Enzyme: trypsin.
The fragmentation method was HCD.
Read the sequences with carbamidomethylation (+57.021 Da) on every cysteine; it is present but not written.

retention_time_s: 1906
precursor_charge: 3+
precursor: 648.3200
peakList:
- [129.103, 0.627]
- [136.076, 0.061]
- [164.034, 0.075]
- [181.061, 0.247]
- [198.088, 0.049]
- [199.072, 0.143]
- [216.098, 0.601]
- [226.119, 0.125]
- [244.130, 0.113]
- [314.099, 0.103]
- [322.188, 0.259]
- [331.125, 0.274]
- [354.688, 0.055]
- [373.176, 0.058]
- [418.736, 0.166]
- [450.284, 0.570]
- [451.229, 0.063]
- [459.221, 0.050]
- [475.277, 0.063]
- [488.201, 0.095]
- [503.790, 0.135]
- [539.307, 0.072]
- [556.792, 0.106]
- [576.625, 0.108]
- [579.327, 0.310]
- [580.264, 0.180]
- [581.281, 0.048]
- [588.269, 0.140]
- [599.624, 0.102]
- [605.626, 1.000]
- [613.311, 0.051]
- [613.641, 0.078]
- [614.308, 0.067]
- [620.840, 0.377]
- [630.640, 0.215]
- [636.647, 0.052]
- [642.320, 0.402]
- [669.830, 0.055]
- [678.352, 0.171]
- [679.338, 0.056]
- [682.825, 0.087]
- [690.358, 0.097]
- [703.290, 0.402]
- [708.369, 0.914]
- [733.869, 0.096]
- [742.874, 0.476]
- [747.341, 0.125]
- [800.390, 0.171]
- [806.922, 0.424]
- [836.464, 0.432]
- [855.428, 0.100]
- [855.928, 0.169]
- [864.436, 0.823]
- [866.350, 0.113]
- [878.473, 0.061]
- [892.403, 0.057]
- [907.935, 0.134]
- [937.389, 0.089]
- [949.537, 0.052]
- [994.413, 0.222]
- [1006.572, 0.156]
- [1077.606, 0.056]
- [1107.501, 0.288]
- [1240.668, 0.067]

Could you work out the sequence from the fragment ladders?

Precursor m/z = 648.3200, charge = 3+, neutral mass = 1941.938 Da.

y series, read from the C-terminus, starting from water plus a proton (19.018):
y? 450.284: +431.266 = a gap of unknown composition
y? 579.327: +129.043 = E
y? 708.369: +129.042 = E
y? 836.464: +128.095 = K
y? 1006.572: +170.108 = possibly A + V, or G + L/I
y? 1077.606: +71.034 = A
y? 1240.668: +163.062 = Y
Remainder from the last y ion to MH+: 702.28 = a gap of unknown composition

b series, read from the N-terminus, starting from a proton (1.007):
b2 216.098: +215.091 = possibly N + T, or Q + S
b3 331.125: +115.027 = maybe D
b4 459.221: +128.096 = K
b5 588.269: +129.048 = E
b6 703.290: +115.021 = D
b7 866.350: +163.060 = Y
b8 937.389: +71.039 = A
b9 994.413: +57.024 = G
b10 1107.501: +113.088 = L/I

That gives <gap 215.091><gap 115.027>KEDYAGLKEE<gap 431.266>; these steps do not settle the rest. L stands for leucine or isoleucine, which have the same mass.

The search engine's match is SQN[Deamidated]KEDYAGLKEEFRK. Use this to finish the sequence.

215.091 Da is SQ, whose residues add up to 215.091.
115.027 Da is N[Deamidated], whose residues add up to 115.027.
431.266 Da is FRK, whose residues add up to 431.264.
The whole peptide comes to 1941.943 Da, against 1941.938 measured.

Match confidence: fairly high, 90%
Fragment assignments: 708.369 is y5; 864.436 is y14(2+); 129.103 is y1-H2O; 216.098 is b2; 450.284 is y3; 742.874 is y12(2+); 836.464 is y6; 806.922 is y13(2+); 703.290 is b6; 642.320 is prec-H2O(3+); 620.840 is y10(2+); 579.327 is y4; 1107.501 is b10; 331.125 is b3; 994.413 is b9; 678.352 is y11(2+); 855.928 is y14-NH3(2+); 418.736 is y6(2+); 1006.572 is y8; 199.072 is b2-NH3; 588.269 is b5; 503.790 is y8(2+); 747.341 is b13(2+); 866.350 is b7; 244.130 is internal-N[Deamidated]K; 576.625 is y14(3+); 314.099 is b3-NH3; 855.428 is y14-H2O(2+); 690.358 is y5-H2O; 733.869 is y12-H2O(2+); 488.201 is internal-N[Deamidated]KED; 937.389 is b8; 682.825 is b12(2+); 539.307 is y9(2+); 1240.668 is y10; 475.277 is y7(2+); 136.076 is imm Y; 373.176 is internal-N[Deamidated]KE; 1077.606 is y9; 354.688 is y5(2+); 459.221 is b4; 198.088 is b2-H2O